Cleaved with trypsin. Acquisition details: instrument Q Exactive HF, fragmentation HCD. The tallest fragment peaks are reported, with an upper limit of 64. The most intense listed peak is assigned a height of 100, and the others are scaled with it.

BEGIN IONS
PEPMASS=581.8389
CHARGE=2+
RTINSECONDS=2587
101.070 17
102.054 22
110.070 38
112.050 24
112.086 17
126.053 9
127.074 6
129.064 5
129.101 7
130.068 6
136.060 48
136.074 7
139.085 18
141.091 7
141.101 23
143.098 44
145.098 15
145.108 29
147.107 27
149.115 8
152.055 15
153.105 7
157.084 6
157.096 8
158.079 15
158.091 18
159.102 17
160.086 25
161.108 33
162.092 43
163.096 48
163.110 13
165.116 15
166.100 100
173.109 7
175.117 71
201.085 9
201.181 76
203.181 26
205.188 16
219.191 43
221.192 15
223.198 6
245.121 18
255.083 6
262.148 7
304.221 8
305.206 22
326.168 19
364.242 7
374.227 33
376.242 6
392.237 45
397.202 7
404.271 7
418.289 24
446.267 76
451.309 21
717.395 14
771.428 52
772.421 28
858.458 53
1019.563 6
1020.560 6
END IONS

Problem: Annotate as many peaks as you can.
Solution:
175.117 y1
262.148 y2
446.267 y4
771.428 y7
392.237 b1
717.395 b4
158.091 y1-NH3
245.121 y2-NH3
364.242 a1
326.168 PLD internal
397.202 PLDA internal
112.086 imm(R-NH3)
305.206 cleaved tag

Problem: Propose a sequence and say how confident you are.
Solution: (itraq8)-SPLDALSR
ID confidence: 95%

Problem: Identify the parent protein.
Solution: Uncharacterized protein (Dmel\CG3982, Q9VSY3), residues 70 to 77 (not unique: other genes encoding it, 1).

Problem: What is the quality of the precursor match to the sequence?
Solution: The calculated m/z equals 581.8403; accordingly, the error equals -2.4 ppm.

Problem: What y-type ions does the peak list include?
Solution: y1, y2, y4 and y7.